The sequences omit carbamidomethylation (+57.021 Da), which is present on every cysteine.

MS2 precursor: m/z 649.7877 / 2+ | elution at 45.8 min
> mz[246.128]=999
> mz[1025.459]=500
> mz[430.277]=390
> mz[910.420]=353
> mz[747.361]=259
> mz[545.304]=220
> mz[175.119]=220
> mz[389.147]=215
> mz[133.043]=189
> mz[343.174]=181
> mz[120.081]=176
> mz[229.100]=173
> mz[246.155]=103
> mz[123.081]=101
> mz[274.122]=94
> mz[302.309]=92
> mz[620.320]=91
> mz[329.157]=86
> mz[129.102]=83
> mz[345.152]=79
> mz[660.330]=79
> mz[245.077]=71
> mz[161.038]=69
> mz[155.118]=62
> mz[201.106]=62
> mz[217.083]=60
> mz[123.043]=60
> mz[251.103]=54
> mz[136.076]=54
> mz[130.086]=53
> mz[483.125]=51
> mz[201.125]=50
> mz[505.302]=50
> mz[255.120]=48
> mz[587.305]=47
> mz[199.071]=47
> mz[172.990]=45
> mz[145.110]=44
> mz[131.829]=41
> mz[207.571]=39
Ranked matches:
#1 CLDYSDDALAR (confidence 99%)
PTMs: only the fixed ones | Precursor mass error: -0.0 ppm | Backbone bonds with an ion: 8 of 10 | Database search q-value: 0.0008 | Species: Mus musculus | Measured neutral mass: 1297.561 Da | Termini: one end was not made by the enzyme
Assigned peaks: y1 (175.119) | y2 (246.155) | y4 (430.277) | y5 (545.304) | y6 (660.330) | y7 (747.361) | y8 (910.420) | y9 (1025.459) | b2 (274.122) | b3 (389.147) | a1 (133.043) | a2 (246.128) | internal YS (251.103) | imm(Y) (136.076)

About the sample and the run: The origin of the sample is Mus musculus. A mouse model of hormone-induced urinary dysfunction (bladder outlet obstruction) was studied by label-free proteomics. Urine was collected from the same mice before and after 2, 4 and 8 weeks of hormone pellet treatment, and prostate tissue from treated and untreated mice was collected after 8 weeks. Enzymatic digestion was performed using trypsin. Spectra from Q Exactive, fragmentation method HCD.